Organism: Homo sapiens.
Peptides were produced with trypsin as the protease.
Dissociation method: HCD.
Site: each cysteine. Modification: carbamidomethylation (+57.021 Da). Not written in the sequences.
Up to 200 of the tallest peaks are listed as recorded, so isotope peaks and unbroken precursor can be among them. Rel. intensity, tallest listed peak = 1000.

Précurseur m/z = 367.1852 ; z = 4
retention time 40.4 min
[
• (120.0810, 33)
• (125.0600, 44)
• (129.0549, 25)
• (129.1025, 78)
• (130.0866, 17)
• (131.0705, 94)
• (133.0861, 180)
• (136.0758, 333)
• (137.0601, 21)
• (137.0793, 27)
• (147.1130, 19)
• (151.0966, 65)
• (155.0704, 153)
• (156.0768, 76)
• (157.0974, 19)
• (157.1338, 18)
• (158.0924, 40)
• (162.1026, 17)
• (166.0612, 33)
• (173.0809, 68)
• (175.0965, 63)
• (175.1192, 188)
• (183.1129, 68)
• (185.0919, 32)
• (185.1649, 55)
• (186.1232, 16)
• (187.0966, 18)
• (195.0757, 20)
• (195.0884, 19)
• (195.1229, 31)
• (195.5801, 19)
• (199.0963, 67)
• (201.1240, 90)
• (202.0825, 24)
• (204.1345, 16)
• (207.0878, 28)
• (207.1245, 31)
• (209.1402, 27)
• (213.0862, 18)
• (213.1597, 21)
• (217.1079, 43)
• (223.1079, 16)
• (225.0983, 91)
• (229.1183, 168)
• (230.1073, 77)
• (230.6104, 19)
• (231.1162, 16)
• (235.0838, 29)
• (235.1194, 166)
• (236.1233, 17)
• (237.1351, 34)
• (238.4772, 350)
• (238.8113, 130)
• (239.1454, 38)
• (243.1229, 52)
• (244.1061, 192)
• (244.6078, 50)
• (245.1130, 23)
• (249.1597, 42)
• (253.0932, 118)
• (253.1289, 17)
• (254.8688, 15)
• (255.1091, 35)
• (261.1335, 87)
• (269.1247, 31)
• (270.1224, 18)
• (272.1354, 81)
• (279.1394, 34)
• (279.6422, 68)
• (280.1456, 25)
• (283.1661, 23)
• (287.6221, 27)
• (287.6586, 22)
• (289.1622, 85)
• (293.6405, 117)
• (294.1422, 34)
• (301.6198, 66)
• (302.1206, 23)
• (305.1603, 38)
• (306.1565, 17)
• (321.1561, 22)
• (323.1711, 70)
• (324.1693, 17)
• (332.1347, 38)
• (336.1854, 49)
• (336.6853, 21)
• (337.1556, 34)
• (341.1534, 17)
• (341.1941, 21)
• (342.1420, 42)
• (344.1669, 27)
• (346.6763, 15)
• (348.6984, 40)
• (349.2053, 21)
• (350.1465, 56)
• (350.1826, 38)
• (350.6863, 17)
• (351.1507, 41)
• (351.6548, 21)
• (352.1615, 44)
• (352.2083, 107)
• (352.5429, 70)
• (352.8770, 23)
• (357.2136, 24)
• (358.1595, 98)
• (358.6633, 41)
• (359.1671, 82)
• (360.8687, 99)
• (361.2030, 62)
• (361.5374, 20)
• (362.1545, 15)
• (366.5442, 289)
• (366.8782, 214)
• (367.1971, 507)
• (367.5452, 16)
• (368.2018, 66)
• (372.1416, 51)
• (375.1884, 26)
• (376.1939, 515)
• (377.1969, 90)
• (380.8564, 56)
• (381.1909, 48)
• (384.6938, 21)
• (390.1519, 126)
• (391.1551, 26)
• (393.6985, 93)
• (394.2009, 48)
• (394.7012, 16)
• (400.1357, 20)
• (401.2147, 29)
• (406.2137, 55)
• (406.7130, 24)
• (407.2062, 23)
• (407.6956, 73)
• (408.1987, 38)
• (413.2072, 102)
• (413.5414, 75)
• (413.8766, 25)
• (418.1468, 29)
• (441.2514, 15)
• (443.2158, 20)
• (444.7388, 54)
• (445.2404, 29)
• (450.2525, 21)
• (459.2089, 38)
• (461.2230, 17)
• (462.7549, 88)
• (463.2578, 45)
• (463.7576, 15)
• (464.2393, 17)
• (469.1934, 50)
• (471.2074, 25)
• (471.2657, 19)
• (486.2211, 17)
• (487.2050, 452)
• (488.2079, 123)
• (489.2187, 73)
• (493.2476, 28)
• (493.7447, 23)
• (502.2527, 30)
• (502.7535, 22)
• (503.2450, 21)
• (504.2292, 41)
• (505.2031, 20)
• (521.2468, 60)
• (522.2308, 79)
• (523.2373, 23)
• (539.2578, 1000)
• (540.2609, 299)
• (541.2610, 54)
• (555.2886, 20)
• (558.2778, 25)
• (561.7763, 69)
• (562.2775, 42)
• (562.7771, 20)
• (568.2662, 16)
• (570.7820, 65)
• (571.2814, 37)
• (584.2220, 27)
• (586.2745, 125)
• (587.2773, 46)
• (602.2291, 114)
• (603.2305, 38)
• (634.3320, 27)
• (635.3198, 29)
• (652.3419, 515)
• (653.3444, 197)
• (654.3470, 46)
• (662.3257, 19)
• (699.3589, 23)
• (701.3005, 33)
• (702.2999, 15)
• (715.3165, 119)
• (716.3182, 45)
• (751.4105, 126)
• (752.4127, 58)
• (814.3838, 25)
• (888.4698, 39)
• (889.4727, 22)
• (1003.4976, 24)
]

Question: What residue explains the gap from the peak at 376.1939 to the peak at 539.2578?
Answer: The separation is 163.0639, consistent with tyrosine (Y) at residue mass 163.0633.

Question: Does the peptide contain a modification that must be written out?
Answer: Yes. Modification entry: deamidation on N5.

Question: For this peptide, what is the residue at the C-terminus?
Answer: R, arginine.

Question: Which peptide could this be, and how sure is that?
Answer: LDPHN[Deamidated]HVLYSNR (confidence 99%)

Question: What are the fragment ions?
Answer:
539.26: y4
376.19: y3
652.34: y5
487.21: int(PHN[Deamidated]H)
136.08: Y immonium
540.26: y4 isotope
653.34: y5 isotope
175.12: y1
229.12: b2
235.12: int(PH)
751.41: y6
390.15: int(HN[Deamidated]H)
586.27: int(PHN[Deamidated]HV)
488.21: int(PHN[Deamidated]H) isotope
715.32: b6
253.09: int(HN[Deamidated])
413.21: y10+++
358.16: b6++
225.10: int(HN[Deamidated]-CO)
201.12: a2
377.20: y3 isotope
289.16: y2
272.14: b7+++
522.23: y4-NH3
413.54: y10+++ isotope
489.22: int(HN[Deamidated]HV)
407.70: b7++
561.78: y9-H2O++
570.78: y9++
521.25: y4-H2O
752.41: y6 isotope
380.86: y9+++
350.15: int(DPH)
185.16: int(VL-CO)
541.26: y4 2nd isotope
444.74: y7++
381.19: y9+++ isotope
654.35: y5 2nd isotope
587.28: int(PHN[Deamidated]HV) isotope
463.26: int(VLYS)
716.32: b6 isotope
352.16: int(N[Deamidated]HV)
562.28: y9-H2O++ isotope
358.66: b6++ isotope
158.09: y1-NH3
888.47: y7
408.20: b7++ isotope
571.28: y9++ isotope
237.14: int(HV)
185.09: int(DP-CO)
207.12: int(PH-CO)
502.25: y8++
445.24: y7++ isotope
635.32: y5-NH3
493.25: y8-H2O++
634.33: y5-H2O
209.14: int(HV-CO)
137.08: Y immonium isotope
391.16: int(HN[Deamidated]H) isotope
413.88: y10+++ 2nd isotope
814.38: b7
1003.50: y8
202.08: int(SN)
699.36: int(PHN[Deamidated]HVL)
493.74: y8-H2O++ isotope
523.24: y4-NH3 isotope
889.47: y7 isotope
502.75: y8++ isotope
213.16: int(VL)
562.78: y9-H2O++ 2nd isotope
213.09: int(DP)
236.12: int(PH) isotope
464.24: b8++

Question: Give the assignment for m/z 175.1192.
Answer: m/z 175.1192 is labelled y1, which refers to the last residue (R), charge 1+.

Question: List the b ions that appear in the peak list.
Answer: b2, b6, b7 and b8.

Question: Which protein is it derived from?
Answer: Stress-induced-phosphoprotein 1 (STIP1, P31948), residues 33 to 44.

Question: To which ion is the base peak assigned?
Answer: The ion at m/z 539.2578 is y4, corresponding to the last 4 residues (YSNR), charge 1+.